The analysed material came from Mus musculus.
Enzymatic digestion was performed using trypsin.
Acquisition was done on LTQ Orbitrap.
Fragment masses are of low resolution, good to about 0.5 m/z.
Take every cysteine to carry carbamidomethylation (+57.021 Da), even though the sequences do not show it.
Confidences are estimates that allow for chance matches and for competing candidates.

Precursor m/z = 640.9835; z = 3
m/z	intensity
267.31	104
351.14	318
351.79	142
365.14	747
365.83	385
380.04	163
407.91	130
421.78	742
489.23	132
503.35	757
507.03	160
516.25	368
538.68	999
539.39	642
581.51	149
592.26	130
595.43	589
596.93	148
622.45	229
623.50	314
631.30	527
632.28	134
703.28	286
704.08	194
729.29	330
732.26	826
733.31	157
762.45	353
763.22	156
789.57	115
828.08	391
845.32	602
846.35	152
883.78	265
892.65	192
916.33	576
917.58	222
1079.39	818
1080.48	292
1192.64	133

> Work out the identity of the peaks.
mz,ion
516.25,y4
631.30,y5
732.26,y6
845.32,y7
916.33,y8
1079.39,y9
1192.64,y10
596.93,y10^2+
762.45,y13^2+
828.08,y14^2+
892.65,y15^2+
592.26,b5
729.29,b6
365.14,b6^2+
421.78,b7^2+
503.35,b8^2+
538.68,b9^2+
703.28,b12^2+
789.57,b14^2+
380.04,b3-H2O
595.43,b10^2+ or y15^3+
632.28,y5 M+1
733.31,y6 M+1
846.35,y7 M+1
1080.48,y9 M+1

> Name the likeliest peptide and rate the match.
HEMPPHIYAITDTAYR(+6)
Estimated probability: 0.99

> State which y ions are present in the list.
y4, y5, y6, y7, y8, y9, y10, y13, y14 and y15.

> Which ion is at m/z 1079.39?
The peak at m/z 1079.39 is the ion y9, which here means the last 9 residues (YAITDTAYR), charge 1+.

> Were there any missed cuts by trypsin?
None were missed.